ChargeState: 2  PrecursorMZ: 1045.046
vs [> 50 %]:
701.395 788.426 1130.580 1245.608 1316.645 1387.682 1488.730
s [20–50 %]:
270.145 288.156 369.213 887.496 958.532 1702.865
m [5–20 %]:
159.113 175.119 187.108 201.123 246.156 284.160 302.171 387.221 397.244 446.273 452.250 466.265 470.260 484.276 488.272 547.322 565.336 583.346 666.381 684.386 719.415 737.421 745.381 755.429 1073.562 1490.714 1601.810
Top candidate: SVTVTLTAADGDAVSPGTTVAR
Confidence: 99%
Mods: none
Formula: C87H149N25O34
Theoretical neutral mass: 2088.0699 Da
Explained intensity: 87%
Bonds covered: 18 of 21
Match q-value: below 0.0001
Protein match: Nicotinate-nucleotide pyrophosphorylase [carboxylating] (nadC, Q0RB91)
Position in protein: 123-144
Taxon: Frankia alni
Precursor neutral mass: 2088.077 Da
Stretches of unproven order: S1-V2, P16-G17, T19-V20
Fragment annotation: 175.119 = y(1), 246.156 = y(2), 446.273 = y(4), 547.322 = y(5), 701.395 = y(7), 788.426 = y(8), 887.496 = y(9), 958.532 = y(10), 1073.562 = y(11), 1130.580 = y(12), 1245.608 = y(13), 1316.645 = y(14), 1387.682 = y(15), 1488.730 = y(16), 1601.810 = y(17), 1702.865 = y(18), 187.108 = b(2), 288.156 = b(3), 387.221 = b(4), 488.272 = b(5), 270.145 = b(3)-H2O, 369.213 = b(4)-H2O, 470.260 = b(5)-H2O, 583.346 = b(6)-H2O, 755.429 = b(8)-H2O, 159.113 = a(2), 201.123 = VT internal, 284.160 = VSP internal, 302.171 = TVT internal

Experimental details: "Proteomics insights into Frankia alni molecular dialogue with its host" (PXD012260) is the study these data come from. The sample was sourced from Frankia alni ACN14a. Conditions of this sample: strain: ACN14a. Cleaved with trypsin. The data come from Q Exactive.